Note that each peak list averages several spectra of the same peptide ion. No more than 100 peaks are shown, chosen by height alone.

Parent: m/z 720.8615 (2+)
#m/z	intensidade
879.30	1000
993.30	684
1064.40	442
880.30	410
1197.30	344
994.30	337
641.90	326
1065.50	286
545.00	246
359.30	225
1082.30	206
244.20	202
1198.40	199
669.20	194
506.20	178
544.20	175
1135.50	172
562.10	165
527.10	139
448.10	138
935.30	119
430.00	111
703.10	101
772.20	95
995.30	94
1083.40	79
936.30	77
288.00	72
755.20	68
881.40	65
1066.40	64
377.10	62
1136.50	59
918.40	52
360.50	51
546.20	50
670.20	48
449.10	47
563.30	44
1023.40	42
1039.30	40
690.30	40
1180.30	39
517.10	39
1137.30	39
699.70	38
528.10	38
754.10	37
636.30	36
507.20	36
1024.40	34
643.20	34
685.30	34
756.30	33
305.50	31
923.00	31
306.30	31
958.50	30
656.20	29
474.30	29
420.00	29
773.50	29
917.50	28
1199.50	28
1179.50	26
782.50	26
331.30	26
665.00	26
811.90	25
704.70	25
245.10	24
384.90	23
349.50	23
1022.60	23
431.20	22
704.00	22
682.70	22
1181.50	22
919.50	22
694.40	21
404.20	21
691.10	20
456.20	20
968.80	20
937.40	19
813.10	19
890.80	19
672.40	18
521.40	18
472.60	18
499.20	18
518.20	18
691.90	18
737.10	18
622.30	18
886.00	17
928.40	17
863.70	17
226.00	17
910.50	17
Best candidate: ASFAANPLYFDPK
Match confidence: confident, 99%
Modifications: none
Molecular formula: C69H97N15O19
Explained intensity: 78%
Bond coverage: 9 of 12
From protein: Fructose-bisphosphate aldolase class 1 (fbaB, P0A991)
Position in protein: 83-95
Taxon: Escherichia coli
Order taken from the database: A1-S2, P7-L8, P12-K13
Identified fragments: y2 at 244.20 | y3 at 359.30 | y4 at 506.20 | y5 at 669.20 | y7 at 879.30 | y8 at 993.30 | y9 at 1064.40 | y10 at 1135.50 | y11++ at 641.90 | b4 at 377.10 | b5 at 448.10 | b6 at 562.10 | b8 at 772.20 | b9 at 935.30 | b10 at 1082.30 | b11 at 1197.30 | b3-H2O at 288.00 | b5-H2O at 430.00 | b6-H2O at 544.20 | b6-NH3 at 545.00 | b8-NH3 at 755.20 | b9-NH3 at 918.40 | b11-H2O at 1179.50 | b11-NH3 at 1180.30 | a5 at 420.00 | b5 13C at 449.10 | y4 13C at 507.20 | y5 13C at 670.20 | b8-NH3 13C at 756.30 | y7 13C at 880.30 | b9-NH3 13C at 919.50 | b9 13C at 936.30 | y8 13C at 994.30 | y9 13C at 1065.50 | b10 13C at 1083.40 | y10 13C at 1136.50 | b11-NH3 13C at 1181.50 | b11 13C at 1198.40

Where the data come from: The sample material stems from Escherichia coli. How were the ions fragmented? By CID. MS2 resolution: low (0.5 m/z tolerance).